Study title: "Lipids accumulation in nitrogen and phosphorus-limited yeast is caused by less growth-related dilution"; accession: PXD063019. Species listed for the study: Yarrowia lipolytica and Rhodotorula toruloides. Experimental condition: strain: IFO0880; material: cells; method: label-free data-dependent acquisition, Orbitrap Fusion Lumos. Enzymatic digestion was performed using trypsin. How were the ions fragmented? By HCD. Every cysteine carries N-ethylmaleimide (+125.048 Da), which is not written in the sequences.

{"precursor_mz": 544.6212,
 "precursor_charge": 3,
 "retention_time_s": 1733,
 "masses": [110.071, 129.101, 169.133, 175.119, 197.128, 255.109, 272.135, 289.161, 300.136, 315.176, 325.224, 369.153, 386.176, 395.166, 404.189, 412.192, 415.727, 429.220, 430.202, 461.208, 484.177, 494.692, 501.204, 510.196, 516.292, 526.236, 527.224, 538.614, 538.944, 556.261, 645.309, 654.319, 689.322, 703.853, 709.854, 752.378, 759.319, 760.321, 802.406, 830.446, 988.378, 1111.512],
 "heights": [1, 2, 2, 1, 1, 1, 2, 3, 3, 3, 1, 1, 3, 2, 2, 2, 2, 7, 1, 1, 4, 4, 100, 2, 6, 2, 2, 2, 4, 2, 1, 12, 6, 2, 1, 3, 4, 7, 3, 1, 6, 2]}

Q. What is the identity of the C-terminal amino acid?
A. R, arginine.

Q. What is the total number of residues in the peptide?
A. 15 residues in total.

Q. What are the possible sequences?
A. KPVPVDGHLGEAQER (high, 99%)

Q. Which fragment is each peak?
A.
- 654.319: y12++
- 689.322: y6
- 538.944: p-NH3+++
- 802.406: y7
- 752.378: y14++
- 538.614: p-H2O+++
- 415.727: b8++
- 556.261: y10++
- 703.853: y13++
- 1111.512: y10
- 325.224: b3
- 645.309: y12-H2O++
- 110.071: imm H
- 175.119: y1
- 830.446: b8

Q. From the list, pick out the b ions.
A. b3 and b8.

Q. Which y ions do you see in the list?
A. y1, y6, y7, y10, y12, y13 and y14.